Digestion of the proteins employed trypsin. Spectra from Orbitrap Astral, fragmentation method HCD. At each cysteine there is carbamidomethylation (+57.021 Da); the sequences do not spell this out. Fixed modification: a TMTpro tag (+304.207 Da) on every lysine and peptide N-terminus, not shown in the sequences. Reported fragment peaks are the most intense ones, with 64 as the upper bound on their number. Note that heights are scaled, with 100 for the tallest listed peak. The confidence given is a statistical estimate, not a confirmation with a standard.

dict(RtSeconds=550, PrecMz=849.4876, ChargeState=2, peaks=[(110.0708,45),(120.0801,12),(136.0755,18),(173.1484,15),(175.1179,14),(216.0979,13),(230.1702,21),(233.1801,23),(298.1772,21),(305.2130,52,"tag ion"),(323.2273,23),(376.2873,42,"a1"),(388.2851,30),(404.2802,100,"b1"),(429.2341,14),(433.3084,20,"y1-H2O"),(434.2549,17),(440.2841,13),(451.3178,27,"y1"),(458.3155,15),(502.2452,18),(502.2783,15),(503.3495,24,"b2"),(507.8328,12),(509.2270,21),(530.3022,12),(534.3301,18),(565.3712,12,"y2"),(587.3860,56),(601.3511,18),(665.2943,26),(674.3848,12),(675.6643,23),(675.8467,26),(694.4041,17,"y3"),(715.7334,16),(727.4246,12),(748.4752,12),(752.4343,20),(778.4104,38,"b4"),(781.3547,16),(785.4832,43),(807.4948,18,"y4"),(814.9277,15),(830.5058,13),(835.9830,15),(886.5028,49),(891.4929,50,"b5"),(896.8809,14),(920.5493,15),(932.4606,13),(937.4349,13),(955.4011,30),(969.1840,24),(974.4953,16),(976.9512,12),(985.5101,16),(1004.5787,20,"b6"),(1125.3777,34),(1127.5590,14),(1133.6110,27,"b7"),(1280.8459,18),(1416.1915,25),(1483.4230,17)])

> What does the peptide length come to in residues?
9 residues.

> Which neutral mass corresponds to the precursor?
Neutral mass: 1696.961 Da; formula: (m/z − 1.00728) × 2.

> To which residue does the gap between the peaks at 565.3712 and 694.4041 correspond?
Observed difference: 129.0329. Matching residue: glutamate (E). Residue mass: 129.0426.

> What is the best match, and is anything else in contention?
- VVCDLIENK	0.99

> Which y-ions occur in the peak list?
y1, y2, y3 and y4.

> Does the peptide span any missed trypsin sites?
Missed cleavages: none.

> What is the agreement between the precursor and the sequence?
The computed m/z is 849.4912; the error is therefore -4.3 ppm.